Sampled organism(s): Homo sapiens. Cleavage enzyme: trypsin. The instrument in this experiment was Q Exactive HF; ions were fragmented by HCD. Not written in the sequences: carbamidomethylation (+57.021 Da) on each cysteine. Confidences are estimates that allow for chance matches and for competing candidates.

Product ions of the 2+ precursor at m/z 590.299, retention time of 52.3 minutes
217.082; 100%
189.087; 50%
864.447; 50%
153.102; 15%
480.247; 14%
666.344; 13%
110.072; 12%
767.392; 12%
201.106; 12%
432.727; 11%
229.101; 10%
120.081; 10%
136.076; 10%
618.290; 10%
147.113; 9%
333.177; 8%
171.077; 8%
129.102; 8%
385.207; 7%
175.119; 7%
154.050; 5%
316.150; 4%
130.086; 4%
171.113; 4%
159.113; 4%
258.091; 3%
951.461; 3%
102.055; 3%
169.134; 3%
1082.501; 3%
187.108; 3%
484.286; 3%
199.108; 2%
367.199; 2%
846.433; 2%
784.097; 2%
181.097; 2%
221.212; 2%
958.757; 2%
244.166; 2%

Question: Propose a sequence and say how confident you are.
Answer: SEVPTSVFGEK
Assignment confidence: secure
Other possibilities: nothing close

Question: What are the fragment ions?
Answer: E immonium at 102.055, F immonium at 120.081, y1-H2O at 129.102, y1-NH3 at 130.086, y1 at 147.113, internal SV-CO at 159.113, internal PT-CO at 171.113, internal PT-H2O at 181.097, internal SV at 187.108, a2 at 189.087, internal PT at 199.108, b2 at 217.082, b3 at 316.150, y3 at 333.177, internal VPTS at 385.207, y8(2+) at 432.727, y4 at 480.247, y6 at 666.344, y7 at 767.392, y8-H2O at 846.433, y8 at 864.447

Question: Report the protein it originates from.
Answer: Nucleolar protein 56 (NOP56, O00567), residues 386 to 396.

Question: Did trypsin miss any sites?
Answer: Missed sites: 0.

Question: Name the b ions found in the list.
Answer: b2 and b3.

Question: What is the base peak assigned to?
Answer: Assignment for m/z 217.082: b2, i.e. the first 2 residues (SE), charge 1+.